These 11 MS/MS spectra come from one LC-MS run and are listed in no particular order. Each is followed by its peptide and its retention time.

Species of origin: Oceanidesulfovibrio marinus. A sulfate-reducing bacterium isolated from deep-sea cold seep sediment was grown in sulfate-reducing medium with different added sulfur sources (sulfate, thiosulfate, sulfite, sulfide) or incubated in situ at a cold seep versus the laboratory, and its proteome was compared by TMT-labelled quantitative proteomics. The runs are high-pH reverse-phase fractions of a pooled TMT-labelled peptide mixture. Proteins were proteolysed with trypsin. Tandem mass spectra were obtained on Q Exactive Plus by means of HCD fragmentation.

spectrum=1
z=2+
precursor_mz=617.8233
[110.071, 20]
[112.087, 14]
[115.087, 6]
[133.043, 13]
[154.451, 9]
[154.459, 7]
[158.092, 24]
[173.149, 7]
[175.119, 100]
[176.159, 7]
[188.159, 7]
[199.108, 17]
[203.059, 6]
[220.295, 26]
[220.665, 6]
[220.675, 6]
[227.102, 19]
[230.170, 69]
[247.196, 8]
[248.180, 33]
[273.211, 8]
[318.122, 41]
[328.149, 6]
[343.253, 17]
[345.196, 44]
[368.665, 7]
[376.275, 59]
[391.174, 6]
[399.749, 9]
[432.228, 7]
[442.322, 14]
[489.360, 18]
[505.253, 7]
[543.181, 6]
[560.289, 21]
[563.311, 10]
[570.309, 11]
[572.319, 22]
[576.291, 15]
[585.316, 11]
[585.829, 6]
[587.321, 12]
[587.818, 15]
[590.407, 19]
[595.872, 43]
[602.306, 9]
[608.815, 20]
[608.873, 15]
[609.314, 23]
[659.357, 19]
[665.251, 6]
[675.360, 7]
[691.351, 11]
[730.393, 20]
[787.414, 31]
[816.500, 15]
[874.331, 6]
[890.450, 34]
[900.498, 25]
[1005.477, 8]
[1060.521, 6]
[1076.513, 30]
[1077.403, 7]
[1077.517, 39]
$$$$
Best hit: [TMT6plex]-N[Deamidated]SQVAGLC[Carbamidomethyl]R
Match confidence: very strong
Fragment matches: y1 175.119; whole tag 230.170; b1 345.196; y2-NH3 318.122; y8 890.450; b6 787.414; b7 900.498; y1-NH3 158.092; prec-NH3++ 609.314; b3 560.289; prec-H2O++ 608.815; b5 730.393; b4 659.357; y5 576.291; imm R-NH3 112.087; imm C(cam) 133.043; y4 505.253; b2 432.228; y6 675.360; b8 1060.521
Eluted at 16.7 min

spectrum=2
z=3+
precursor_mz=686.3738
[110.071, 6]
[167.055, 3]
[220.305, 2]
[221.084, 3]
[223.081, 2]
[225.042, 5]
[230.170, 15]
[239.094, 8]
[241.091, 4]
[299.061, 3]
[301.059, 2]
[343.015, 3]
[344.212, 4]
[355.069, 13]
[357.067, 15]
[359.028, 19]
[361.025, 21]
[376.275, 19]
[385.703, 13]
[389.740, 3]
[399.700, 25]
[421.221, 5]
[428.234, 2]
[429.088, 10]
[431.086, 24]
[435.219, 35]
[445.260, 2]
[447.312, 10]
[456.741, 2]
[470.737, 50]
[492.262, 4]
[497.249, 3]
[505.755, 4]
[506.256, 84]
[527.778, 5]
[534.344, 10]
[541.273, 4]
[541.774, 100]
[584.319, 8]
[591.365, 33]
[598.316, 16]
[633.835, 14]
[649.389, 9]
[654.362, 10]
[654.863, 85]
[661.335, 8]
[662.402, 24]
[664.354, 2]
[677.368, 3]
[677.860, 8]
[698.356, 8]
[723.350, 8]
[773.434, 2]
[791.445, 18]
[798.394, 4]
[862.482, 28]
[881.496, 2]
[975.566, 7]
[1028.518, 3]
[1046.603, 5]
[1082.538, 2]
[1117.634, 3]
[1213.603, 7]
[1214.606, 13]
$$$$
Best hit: [TMT6plex]-STQDHAAAAIAEAGSAK[TMT6plex]
Match confidence: very strong
Fragment matches: b9++ 541.774; b8++ 506.256; b7++ 470.737; b6++ 435.219; y4 591.365; y7 862.482; b5++ 399.700; y5 662.402; y1 376.275; y6 791.445; b10++ 598.316; whole tag 230.170; b11++ 633.835; y2 447.312; y3 534.344; b12++ 698.356; b4 661.335; y8 975.566; imm H 110.071; y9 1046.603; b5 798.394; y10 1117.634; b8-H2O++ 497.249; b9 1082.538; y6-H2O 773.434
Eluted at 22.2 min

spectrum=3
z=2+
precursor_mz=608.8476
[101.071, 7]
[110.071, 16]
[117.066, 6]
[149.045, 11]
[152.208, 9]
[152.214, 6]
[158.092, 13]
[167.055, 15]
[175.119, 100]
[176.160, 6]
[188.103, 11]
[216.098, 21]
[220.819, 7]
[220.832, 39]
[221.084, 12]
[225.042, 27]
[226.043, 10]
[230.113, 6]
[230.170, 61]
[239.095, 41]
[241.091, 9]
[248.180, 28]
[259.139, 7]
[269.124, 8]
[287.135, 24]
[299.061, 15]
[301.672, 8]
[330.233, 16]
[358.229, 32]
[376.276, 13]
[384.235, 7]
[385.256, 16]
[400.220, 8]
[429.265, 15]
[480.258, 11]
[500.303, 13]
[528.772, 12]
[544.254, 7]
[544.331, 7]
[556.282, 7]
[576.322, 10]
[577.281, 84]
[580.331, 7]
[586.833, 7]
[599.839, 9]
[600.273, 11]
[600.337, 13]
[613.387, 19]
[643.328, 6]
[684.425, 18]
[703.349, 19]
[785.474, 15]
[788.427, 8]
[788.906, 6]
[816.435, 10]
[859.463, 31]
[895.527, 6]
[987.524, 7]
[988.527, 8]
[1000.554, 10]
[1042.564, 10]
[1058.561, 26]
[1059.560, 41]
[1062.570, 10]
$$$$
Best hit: [TMT6plex]-QAALATQER
Match confidence: very strong
Fragment matches: y1 175.119; whole tag 230.170; b1 358.229; y8 859.463; y2-NH3 287.135; b4 613.387; b5 684.425; a1 330.233; b2 429.265; b6 785.474; y1-NH3 158.092; prec-NH3++ 600.337; b3 500.303; b8 1042.564; prec-H2O++ 599.839; y7 788.427; imm Q 101.071; b7-H2O 895.527
Eluted at 12.6 min

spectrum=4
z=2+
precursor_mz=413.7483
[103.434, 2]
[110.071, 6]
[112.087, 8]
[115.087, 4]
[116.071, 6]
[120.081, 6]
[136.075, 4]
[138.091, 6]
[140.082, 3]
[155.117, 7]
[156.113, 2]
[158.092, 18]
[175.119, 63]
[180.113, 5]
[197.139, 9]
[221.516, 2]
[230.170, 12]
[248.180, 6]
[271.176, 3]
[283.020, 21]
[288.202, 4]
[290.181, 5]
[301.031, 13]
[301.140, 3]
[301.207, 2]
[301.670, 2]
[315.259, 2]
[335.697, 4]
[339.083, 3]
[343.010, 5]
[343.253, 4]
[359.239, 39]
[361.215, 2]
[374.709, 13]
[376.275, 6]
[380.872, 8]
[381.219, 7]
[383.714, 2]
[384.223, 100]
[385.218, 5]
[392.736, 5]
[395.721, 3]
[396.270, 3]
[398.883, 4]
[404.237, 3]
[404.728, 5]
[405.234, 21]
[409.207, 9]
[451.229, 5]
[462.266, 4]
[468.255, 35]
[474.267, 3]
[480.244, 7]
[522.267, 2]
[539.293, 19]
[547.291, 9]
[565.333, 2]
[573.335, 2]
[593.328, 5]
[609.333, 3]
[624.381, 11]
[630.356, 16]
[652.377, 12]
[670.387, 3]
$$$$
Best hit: RPSTPLR
Match confidence: strong
Fragment matches: y1 175.119; prec-NH3++ 405.234; b5 539.293; y1-NH3 158.092; b6 652.377; a6 624.381; imm R-NH3 112.087; y2 288.202; y6++ 335.697; y6 670.387; y2-NH3 271.176; y5 573.335; b5-NH3 522.267
Eluted at 13.8 min

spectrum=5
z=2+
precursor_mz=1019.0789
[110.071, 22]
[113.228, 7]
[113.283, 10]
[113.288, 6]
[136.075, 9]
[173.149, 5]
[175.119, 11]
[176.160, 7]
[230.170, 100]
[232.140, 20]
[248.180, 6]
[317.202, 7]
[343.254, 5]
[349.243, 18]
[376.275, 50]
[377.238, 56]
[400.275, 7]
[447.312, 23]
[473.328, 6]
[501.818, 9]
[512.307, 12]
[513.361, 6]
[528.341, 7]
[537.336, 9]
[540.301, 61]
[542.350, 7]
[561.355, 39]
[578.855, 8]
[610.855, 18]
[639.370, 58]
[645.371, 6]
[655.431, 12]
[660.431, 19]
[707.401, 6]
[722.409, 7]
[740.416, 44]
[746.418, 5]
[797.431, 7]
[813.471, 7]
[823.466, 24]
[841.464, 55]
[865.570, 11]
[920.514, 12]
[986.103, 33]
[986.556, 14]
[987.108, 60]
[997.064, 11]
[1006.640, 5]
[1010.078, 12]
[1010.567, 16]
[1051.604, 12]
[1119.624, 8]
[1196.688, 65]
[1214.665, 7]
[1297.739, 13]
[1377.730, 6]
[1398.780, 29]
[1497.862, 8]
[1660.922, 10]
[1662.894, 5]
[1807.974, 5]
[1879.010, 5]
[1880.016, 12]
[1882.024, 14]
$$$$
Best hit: [TMT6plex]-FYVTTPIYYVNAK[TMT6plex]
Match confidence: very strong
Fragment matches: whole tag 230.170; y8 1196.688; b2 540.301; b3 639.370; b1 377.238; b5 841.464; y1 376.275; b4 740.416; y3 561.355; y10 1398.780; y2 447.312; a1 349.243; prec-NH3++ 1010.567; y6 986.556; y9 1297.739; a2 512.307; prec-H2O++ 1010.078; b6-H2O 920.514; b7 1051.604; y12 1660.922; imm Y 136.075; y11 1497.862; b4-H2O 722.409; b8 1214.665; a5 813.471; b9 1377.730
Eluted at 52.3 min

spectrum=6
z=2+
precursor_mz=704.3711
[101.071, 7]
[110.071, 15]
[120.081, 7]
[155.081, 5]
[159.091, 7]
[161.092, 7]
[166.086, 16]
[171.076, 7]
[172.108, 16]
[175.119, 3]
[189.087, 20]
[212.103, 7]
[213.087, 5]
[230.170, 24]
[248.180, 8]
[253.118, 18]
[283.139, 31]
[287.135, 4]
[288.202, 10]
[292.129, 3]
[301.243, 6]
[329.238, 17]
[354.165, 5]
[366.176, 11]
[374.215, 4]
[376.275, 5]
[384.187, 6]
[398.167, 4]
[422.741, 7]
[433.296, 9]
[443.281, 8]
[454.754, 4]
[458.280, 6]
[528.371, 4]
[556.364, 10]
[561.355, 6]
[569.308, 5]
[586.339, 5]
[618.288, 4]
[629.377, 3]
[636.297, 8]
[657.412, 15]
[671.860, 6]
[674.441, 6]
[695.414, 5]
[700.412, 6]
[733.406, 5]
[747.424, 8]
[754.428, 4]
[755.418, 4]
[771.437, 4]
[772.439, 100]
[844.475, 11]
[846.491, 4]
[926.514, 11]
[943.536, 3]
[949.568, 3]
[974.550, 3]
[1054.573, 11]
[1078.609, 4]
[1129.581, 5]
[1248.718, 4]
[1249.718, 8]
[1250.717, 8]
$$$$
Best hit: [TMT6plex]-VNITDPGQTSF
Match confidence: very strong
Fragment matches: b5 772.439; int PGQ 283.139; whole tag 230.170; int TS 189.087; y2 253.118; b1 329.238; y1 166.086; b4 657.412; b8 1054.573; b7 926.514; b3 556.364; y6 636.297; b2 443.281; imm F 120.081; int TS-CO 161.092; imm Q 101.071; int TS-H2O 171.076; int PGQT 384.187; a1 301.243; y3 354.165; int DP 213.087; int PG 155.081; int GQT 287.135; b5-H2O 754.428; y6-H2O 618.288; a3 528.371; int DPGQ 398.167; b5-NH3 755.418
Eluted at 39.8 min

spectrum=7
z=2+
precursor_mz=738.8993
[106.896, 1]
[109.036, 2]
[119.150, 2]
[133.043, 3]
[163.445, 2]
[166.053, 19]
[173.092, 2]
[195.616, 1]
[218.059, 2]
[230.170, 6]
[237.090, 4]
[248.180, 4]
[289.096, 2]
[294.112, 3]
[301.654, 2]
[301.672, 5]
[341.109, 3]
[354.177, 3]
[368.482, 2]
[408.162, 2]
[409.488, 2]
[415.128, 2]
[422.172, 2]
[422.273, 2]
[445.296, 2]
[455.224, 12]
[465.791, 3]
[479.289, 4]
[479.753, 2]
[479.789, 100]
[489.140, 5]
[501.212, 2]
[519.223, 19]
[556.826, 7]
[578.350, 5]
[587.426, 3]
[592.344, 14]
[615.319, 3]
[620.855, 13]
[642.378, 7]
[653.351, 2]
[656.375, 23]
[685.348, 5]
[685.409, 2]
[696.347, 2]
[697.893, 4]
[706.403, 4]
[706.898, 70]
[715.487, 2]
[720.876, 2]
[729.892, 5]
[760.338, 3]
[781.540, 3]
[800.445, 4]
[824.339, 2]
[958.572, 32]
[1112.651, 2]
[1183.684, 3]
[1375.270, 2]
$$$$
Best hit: [TMT6plex]-K[TMT6plex]QQDPGAGAM[Oxidation]
Match confidence: very strong
Fragment matches: prec-CH4SO++ 706.898; b4 958.572; b9++ 656.375; y6 519.223; y1 166.053; b7++ 592.344; b8++ 620.855; y6-CH4SO 455.224; b6++ 556.826; whole tag 230.170; prec-H2O++ 729.892; y2 237.090; b1 587.426; int PGAGA 354.177; y3 294.112; b7 1183.684; b2 715.487; y5 422.172; b6 1112.651; y2-CH4SO 173.092
Eluted at 9.7 min

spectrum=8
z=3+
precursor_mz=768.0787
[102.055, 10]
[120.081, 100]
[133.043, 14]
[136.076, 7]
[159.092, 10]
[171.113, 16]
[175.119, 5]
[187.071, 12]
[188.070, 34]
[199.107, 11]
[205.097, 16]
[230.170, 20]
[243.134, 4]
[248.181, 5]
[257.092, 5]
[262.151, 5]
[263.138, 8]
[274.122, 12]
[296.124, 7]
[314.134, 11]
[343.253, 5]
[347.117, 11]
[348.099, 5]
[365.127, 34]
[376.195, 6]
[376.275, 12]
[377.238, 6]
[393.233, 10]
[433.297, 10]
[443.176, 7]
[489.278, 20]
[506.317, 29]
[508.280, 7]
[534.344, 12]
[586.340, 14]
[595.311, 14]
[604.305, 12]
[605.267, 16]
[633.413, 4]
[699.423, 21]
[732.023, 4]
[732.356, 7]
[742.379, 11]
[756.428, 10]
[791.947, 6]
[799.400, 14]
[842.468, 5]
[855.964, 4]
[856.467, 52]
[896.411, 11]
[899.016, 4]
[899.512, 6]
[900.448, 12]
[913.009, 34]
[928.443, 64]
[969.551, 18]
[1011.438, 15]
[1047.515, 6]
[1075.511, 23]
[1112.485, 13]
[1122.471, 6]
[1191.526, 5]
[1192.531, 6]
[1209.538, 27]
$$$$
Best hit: [TMT6plex]-LNELPQDK[TMT6plex]DAEILC[Carbamidomethyl]W
Match confidence: very strong
Fragment matches: b11++ 856.467; y2 365.127; b12++ 913.009; b4 699.423; whole tag 230.170; b13++ 969.551; y1 205.097; b3 586.340; imm C(cam) 133.043; y2-H2O 347.117; b9++ 756.428; imm E 102.055; imm W 159.092; b10++ 791.947; b1 343.253
Eluted at 52.6 min

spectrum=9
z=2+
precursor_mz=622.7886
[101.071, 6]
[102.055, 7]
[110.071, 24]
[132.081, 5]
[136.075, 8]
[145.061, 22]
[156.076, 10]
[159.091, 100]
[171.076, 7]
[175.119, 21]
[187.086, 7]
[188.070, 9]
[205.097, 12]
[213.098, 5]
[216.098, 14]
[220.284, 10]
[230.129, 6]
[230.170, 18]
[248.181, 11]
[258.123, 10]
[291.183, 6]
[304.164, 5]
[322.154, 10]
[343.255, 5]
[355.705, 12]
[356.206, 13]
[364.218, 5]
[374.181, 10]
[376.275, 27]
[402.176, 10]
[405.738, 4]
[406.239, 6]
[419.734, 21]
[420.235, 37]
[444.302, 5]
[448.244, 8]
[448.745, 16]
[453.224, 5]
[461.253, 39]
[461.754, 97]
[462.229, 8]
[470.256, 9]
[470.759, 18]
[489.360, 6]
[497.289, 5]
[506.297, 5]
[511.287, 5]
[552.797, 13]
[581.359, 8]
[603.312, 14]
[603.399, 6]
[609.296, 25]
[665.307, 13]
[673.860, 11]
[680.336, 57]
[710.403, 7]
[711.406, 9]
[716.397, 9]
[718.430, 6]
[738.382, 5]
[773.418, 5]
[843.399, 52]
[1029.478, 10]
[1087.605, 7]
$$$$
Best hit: SGAWYAFGTER
Match confidence: very strong
Fragment matches: imm W 159.091; y6 680.336; y7 843.399; y5 609.296; b2 145.061; y1 175.119; b3 216.098; b4 402.176; y8 1029.478; a4 374.181; y4 462.229; imm Y 136.075; imm E 102.055; y2 304.164
Eluted at 30.8 min

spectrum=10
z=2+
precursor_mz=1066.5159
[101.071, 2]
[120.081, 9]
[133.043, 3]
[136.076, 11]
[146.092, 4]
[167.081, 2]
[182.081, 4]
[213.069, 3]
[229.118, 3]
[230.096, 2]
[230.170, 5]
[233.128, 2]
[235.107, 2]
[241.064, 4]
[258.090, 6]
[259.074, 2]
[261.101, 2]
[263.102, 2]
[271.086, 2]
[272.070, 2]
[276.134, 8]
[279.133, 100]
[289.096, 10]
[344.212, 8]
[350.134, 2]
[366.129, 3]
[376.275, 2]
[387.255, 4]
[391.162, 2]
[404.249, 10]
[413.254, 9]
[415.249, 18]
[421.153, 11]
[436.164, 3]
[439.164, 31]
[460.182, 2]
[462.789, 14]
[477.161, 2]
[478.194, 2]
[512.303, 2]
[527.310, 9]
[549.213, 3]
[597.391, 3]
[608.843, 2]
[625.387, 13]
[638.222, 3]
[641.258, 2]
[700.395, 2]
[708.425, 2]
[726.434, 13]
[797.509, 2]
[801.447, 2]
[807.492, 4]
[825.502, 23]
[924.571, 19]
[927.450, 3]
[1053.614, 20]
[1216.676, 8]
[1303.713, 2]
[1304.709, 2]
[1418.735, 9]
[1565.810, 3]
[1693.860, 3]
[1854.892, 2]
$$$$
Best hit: [TMT6plex]-NAPITVVEYSDFQC[Carbamidomethyl]PY
Match confidence: very strong
Fragment matches: y2 279.133; y3 439.164; b6 825.502; b8 1053.614; b7 924.571; b2 415.249; b5 726.434; b4 625.387; y3-H2O 421.153; imm Y 136.076; int QC[Carbamidomethyl] 289.096; b11 1418.735; imm F 120.081; b1 344.212; int FQ 276.134; b9 1216.676; int C[Carbamidomethyl]P 258.090; whole tag 230.170; y1 182.081; b6-H2O 807.492; a2 387.255; int VE 229.118; imm C(cam) 133.043; int FQC[Carbamidomethyl] 436.164; b13 1693.860; b12 1565.810; int YSD 366.129; a4 597.391; y4-H2O 549.213; b5-H2O 708.425; b10 1303.713; b10 iso1 1304.709; int SDF 350.134; int C[Carbamidomethyl]P-CO 230.096; int SDFQ 478.194; imm Q 101.071; int DF 263.102; a6 797.509; int DF-CO 235.107; int QC[Carbamidomethyl]-CO 261.101; b3 512.303; int DFQ 391.162
Eluted at 50.2 min

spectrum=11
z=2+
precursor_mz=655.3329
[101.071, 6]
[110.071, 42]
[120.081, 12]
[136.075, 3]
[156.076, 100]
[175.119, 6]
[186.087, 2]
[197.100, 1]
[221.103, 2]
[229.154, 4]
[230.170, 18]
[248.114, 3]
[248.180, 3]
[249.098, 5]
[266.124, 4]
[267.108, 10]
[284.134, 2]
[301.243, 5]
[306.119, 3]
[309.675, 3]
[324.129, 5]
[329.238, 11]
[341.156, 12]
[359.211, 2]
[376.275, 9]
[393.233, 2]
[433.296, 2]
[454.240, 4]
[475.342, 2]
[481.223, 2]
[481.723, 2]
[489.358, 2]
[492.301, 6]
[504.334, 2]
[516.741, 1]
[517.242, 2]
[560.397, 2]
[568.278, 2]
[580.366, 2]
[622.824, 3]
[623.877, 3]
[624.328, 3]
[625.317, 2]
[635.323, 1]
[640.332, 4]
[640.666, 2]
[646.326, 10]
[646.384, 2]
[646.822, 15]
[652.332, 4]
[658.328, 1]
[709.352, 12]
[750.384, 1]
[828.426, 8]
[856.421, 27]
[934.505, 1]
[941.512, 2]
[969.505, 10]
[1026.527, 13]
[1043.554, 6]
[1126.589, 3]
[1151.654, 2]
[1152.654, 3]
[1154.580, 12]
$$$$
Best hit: [TMT6plex]-VYC[Carbamidomethyl]GFLGQH
Match confidence: very strong
Fragment matches: y1 156.076; imm H 110.071; b5 856.421; whole tag 230.170; prec-NH3++ 646.822; b7 1026.527; b4 709.352; b8 1154.580; y3 341.156; imm F 120.081; b1 329.238; prec-H2O++ 646.326; y2-NH3 267.108; b6 969.505; a5 828.426; b2 492.301; imm Q 101.071; a1 301.243; y3-NH3 324.129; y2-H2O 266.124; y4 454.240; b3 652.332; a8 1126.589; imm Y 136.075; a6 941.512; int GQ 186.087; y2 284.134; y6 658.328
Eluted at 36.0 min